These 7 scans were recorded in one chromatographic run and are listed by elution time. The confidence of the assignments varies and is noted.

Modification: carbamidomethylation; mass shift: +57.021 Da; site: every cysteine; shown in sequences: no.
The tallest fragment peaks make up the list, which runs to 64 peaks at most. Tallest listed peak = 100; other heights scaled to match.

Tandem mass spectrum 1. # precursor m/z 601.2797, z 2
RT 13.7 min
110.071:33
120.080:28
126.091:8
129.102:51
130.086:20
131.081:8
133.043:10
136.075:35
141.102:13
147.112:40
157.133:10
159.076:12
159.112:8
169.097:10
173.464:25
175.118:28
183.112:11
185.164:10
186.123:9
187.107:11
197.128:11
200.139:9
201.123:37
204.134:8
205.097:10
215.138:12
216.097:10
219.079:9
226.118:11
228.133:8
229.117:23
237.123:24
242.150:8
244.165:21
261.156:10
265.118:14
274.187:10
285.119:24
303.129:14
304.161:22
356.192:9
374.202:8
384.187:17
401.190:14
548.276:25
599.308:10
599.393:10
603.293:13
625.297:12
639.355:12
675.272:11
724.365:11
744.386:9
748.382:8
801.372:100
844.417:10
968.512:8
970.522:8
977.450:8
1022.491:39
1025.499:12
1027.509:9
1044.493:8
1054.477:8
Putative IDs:
1) FGSGEVTM(+15.99)TTR (80%)
Peak assignments: [(120.080, "immonium F"), (175.118, "y1"), (625.297, "y5"), (724.365, "y6"), (205.097, "b2"), (1054.477, "y10")]

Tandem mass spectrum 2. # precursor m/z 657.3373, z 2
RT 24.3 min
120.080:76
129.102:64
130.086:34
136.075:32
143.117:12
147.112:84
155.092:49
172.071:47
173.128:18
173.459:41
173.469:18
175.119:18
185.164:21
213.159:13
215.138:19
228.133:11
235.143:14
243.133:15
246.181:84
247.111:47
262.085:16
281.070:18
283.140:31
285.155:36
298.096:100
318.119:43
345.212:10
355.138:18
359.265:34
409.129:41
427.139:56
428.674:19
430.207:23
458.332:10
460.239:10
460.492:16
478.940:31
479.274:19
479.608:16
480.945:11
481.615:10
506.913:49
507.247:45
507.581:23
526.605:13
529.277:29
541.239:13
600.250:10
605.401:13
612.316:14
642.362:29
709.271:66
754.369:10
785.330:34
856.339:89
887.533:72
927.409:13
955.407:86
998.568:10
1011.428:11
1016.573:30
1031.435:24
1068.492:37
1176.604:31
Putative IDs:
1) HCEPGQFVIVK (99%)
Matched intensity: 60%
Peak assignments: [(298.096, "b2"), (856.339, "b7"), (955.407, "b8"), (246.181, "y2"), (147.112, "y1"), (120.080, "immonium F"), (887.533, "y8"), (709.271, "b6"), (129.102, "y1-H2O"), (427.139, "b3"), (409.129, "b3-H2O"), (1068.492, "b9"), (359.265, "y3"), (130.086, "y1-NH3"), (283.140, "int(PGQ)"), (1176.604, "y10"), (1016.573, "y9"), (642.362, "int(PGQFVI)"), (529.277, "int(PGQFV)"), (430.207, "int(PGQF)"), (185.164, "int(VI-CO)"), (428.674, "b7 2+"), (355.138, "b6 2+"), (927.409, "a8"), (605.401, "y5"), (213.159, "int(VI)"), (998.568, "y9-H2O"), (458.332, "y4")]

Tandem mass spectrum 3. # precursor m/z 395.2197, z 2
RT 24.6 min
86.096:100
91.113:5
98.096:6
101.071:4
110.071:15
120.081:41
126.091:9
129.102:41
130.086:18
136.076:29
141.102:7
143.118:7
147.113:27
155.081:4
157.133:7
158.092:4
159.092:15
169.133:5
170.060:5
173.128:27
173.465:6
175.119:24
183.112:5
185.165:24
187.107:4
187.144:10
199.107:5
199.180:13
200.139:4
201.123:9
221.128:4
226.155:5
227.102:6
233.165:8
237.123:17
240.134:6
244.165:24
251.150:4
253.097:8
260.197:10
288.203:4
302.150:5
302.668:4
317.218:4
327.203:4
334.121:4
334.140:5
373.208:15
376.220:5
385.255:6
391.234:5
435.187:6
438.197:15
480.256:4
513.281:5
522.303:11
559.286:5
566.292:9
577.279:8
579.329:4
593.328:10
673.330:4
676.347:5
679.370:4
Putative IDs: no confident match

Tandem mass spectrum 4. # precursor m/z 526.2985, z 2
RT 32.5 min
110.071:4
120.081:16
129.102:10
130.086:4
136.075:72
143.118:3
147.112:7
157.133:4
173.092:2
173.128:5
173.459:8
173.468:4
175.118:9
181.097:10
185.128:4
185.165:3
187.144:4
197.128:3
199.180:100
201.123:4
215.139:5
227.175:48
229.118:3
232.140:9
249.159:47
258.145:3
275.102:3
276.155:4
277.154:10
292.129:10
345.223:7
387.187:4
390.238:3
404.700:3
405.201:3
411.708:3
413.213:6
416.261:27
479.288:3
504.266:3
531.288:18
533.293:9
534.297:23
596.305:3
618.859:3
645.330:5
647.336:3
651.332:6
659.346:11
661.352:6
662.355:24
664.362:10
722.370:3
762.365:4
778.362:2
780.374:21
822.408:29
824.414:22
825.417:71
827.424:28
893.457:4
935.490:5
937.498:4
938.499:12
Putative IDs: none found

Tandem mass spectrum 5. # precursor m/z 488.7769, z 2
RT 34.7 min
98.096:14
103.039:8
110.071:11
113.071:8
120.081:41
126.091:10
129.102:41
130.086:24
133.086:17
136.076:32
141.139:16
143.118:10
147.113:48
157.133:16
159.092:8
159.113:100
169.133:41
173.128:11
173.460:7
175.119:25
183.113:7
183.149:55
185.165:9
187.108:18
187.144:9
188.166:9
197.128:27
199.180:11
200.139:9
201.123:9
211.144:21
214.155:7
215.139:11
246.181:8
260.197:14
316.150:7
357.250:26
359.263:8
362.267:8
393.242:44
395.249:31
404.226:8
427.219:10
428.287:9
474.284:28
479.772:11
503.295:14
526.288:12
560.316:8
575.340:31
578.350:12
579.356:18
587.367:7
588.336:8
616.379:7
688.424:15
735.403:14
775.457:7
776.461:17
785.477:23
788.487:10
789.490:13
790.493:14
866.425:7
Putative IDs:
1) IGAFDNVIK (85%)
Matched intensity: 20%
Peak assignments: [(147.113, "y1"), (129.102, "y1-H2O"), (120.081, "immonium F"), (130.086, "y1-NH3"), (260.197, "y2"), (735.403, "y6"), (479.772, "precursor-H2O 2+"), (143.118, "a2"), (359.263, "y3"), (588.336, "y5"), (214.155, "a3")]

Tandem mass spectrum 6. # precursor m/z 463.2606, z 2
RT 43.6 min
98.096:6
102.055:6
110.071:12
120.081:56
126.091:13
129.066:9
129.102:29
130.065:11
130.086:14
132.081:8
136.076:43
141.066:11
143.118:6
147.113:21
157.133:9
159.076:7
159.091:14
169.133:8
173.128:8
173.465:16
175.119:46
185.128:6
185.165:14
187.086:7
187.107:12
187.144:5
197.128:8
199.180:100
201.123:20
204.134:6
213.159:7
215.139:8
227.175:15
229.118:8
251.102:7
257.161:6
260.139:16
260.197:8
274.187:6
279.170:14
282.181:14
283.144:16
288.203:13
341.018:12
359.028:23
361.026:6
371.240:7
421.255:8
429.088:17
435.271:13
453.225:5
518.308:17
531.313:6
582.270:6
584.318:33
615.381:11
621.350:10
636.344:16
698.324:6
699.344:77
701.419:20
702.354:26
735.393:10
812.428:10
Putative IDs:
1) LIDYFVR (95%)
Matched intensity: 40%
Peak assignments: [(199.180, "a2"), (699.344, "y5"), (120.081, "immonium F"), (175.119, "y1"), (136.076, "immonium Y"), (584.318, "y4"), (227.175, "b2"), (812.428, "y6"), (421.255, "y3"), (274.187, "y2"), (257.161, "y2-NH3")]

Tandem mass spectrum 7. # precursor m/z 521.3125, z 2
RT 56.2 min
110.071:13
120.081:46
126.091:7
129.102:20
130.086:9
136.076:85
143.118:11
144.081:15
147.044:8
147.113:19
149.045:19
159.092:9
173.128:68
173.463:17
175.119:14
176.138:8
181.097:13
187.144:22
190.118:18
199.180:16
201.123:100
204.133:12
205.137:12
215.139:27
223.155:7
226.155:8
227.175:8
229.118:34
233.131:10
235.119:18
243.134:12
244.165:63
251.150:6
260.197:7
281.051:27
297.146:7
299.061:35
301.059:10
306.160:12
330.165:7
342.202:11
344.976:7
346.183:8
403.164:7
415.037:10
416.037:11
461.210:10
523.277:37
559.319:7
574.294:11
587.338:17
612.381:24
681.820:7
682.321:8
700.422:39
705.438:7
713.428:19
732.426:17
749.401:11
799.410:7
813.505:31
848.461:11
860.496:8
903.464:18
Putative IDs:
1) DLLLETLPK (85%)
Matched intensity: 29%
Peak assignments: [(201.123, "a2"), (244.165, "y2"), (700.422, "y6"), (229.118, "b2"), (813.505, "y7"), (129.102, "y1-H2O"), (147.113, "y1"), (587.338, "y5"), (342.202, "b3"), (130.086, "y1-NH3"), (226.155, "y2-H2O")]

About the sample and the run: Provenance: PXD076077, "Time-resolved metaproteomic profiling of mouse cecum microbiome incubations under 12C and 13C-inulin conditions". The peptides come from proteins digested with trypsin. How were the spectra acquired? On Orbitrap Fusion, using HCD.